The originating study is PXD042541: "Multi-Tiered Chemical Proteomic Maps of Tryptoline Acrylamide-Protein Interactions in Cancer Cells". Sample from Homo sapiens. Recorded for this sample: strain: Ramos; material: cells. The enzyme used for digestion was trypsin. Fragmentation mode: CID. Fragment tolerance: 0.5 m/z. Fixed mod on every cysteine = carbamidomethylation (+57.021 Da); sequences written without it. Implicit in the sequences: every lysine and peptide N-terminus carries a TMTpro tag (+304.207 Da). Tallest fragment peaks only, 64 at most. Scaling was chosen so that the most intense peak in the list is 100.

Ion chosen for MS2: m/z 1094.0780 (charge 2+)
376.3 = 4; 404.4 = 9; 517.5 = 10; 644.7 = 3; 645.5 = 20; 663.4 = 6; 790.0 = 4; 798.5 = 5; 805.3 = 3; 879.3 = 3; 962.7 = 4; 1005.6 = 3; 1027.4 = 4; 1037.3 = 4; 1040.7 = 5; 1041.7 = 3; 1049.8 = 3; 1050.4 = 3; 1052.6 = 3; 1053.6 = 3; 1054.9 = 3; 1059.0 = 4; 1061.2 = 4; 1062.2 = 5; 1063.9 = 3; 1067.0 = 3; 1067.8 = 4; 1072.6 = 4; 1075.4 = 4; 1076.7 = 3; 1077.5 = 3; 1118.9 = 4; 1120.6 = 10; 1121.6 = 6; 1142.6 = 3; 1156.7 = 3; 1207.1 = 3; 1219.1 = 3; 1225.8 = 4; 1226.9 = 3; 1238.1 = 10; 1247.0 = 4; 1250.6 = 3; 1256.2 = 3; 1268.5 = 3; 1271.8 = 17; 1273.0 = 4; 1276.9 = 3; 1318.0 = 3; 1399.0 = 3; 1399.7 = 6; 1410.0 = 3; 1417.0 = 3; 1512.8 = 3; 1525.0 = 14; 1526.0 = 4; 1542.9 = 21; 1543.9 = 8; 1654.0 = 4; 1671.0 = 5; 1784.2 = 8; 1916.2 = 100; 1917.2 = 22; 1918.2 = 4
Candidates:
1. VIQPGYGVQYDYLDPR, 0.99
PTMs: only the fixed ones; Elemental formula: C95[13C]7H152N22[15N]2O29; Explained intensity: 59%; Precursor neutral mass: 2186.141 Da
Identified fragments: 1916.2 b14, 1917.2 b14 13C, 1542.9 y13, 645.5 b3, 1525.0 b11, 517.5 b2, 404.4 b1, 1784.2 y15 or b13-NH3, 1543.9 y13 13C, 663.4 y5, 1225.8 y10, 962.7 b6, 1654.0 y14-NH3, 1247.0 b9, 376.3 a1, 1526.0 b11 13C, 1118.9 b8, 1052.6 y8-NH3, 1410.0 b10, 1226.9 y10 13C